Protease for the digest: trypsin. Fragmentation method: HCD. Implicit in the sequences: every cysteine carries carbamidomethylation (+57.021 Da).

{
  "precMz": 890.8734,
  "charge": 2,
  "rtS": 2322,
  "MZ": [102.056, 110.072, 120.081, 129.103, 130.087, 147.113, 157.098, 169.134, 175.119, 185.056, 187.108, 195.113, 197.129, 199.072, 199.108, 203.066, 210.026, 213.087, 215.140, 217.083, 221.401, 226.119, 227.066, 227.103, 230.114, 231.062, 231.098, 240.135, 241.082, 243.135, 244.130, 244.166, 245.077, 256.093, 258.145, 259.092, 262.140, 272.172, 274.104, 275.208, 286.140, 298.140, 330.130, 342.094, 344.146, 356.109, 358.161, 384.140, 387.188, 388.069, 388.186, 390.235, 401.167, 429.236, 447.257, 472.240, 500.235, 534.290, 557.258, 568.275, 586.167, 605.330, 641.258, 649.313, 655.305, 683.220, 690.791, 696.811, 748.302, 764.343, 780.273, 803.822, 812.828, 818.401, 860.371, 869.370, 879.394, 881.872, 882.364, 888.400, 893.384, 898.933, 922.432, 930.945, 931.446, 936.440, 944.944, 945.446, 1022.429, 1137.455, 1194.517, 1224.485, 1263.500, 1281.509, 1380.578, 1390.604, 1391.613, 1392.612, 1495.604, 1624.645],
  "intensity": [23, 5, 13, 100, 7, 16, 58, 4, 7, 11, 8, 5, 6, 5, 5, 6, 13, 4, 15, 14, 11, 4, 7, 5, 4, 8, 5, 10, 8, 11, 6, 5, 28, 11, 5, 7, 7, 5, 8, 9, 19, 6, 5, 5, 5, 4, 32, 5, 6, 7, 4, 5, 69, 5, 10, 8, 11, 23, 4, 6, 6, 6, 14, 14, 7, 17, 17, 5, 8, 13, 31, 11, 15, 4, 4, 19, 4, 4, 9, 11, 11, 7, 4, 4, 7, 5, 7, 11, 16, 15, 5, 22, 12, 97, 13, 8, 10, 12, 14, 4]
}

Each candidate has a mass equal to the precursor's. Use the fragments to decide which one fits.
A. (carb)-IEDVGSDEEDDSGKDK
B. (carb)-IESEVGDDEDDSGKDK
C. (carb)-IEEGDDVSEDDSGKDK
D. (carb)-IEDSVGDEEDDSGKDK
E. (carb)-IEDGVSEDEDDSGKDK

A: (carb)-IEDVGSDEEDDSGKDK. Count of matched b and y ions: 24 for A, 14 for B, 15 for C, 19 for D and 20 for E.

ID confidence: almost certain
Assignments: imm E (102.056), a1 (129.103), y1-NH3 (130.087), y1 (147.113), b1 (157.098), SD-H2O internal (185.056), SD internal (203.066), ED-CO internal (217.083), ED-H2O internal (227.066), DD internal (231.062), EE-CO internal (231.098), EE-H2O internal (241.082), y2-H2O (244.130), ED internal (245.077), a2 (258.145), EE internal (259.092), y2 (262.140), b2 (286.140), EDV internal (344.146), DSGK internal (388.186), y3 (390.235), b3 (401.167), y4 (447.257), a4 (472.240), b4 (500.235), y5 (534.290), b5 (557.258), y12^2 (641.258), y6 (649.313), y13^2 (690.791), y14^2 (748.302), y7 (764.343), y15-H2O^2 (803.822), y15^2 (812.828), prec-H2O^2 (881.872), prec-NH3^2 (882.364), y8 (893.384), y9 (1022.429), y10 (1137.455), y11 (1224.485), y12-H2O (1263.500), y12 (1281.509), y13 (1380.578), y14 (1495.604), y15 (1624.645)